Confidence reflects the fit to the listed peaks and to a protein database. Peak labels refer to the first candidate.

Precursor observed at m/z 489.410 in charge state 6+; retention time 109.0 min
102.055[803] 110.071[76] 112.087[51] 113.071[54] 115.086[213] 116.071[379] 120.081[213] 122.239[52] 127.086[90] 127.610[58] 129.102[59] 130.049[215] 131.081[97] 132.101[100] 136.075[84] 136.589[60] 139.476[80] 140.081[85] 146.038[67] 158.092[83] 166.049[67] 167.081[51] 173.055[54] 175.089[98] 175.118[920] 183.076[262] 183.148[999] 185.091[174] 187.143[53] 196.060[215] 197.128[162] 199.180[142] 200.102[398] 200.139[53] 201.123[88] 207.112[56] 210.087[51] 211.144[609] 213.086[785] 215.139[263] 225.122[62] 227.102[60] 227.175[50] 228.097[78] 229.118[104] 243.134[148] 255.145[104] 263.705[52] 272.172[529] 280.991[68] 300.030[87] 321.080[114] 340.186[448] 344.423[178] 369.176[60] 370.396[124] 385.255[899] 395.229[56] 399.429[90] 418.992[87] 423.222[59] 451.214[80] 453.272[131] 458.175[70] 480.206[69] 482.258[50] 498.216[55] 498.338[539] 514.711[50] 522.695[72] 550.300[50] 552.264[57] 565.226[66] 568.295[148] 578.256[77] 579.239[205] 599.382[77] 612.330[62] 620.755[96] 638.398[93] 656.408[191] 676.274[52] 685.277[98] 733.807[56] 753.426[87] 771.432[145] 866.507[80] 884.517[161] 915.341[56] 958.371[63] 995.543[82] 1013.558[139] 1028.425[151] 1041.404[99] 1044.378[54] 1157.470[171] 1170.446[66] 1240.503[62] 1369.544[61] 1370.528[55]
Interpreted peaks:
* 175.12 = y1 +R
* 272.17 = y2 +P
* 136.59 = y2 2+
* 385.26 = y3 +L
* 498.34 = y4 +L
* 599.38 = y5 +T
* 656.41 = y6 +G
* 771.43 = y7 +D
* 884.52 = y8 +I
* 1013.56 = y9 +E
* 200.10 = b2 +AQ
* 1044.38 = b7
* 522.70 = b7 2+
* 1157.47 = b8 +L
* 579.24 = b8 2+
* 1369.54 = b10 +PD
* 685.28 = b10 2+
* 733.81 = b11 2+ +P
* 158.09 = y1-NH3
* 255.15 = y2-NH3
* 638.40 = y6-H2O
* 753.43 = y7-H2O
* 866.51 = y8-H2O
* 995.54 = y9-H2O
* 183.08 = b2-NH3
* 676.27 = b10-H2O 2+
* 340.19 = PLE internal
* 423.22 = LPDP internal
* 453.27 = LEPL internal
* 552.26 = PDPLE internal
* 568.30 = PLEID internal
* 102.06 = Imm-E
* 110.07 = Imm-H
* 112.09 = Imm-R-NH3
Interpretation: AQC(gsh)LAHDLPDPLEPLEIDGTLLPR
Confidence: good
Elemental formula: C126H203N33O43S2
Calculated mass: 2930.4154 Da
Cleavages seen: 14 of 23
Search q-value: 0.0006
Protein: Glycerol-3-phosphate acyltransferase (plsB, P58130)
Location: 58-81
Measured neutral mass: 2930.416 Da

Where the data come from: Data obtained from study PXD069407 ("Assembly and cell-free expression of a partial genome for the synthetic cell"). The sample: material: cell-free expression reaction (PURE system); time: 16 h at 37 °C; extract: tryptic digest. Proteolysis: trypsin. Data were collected on Q Exactive.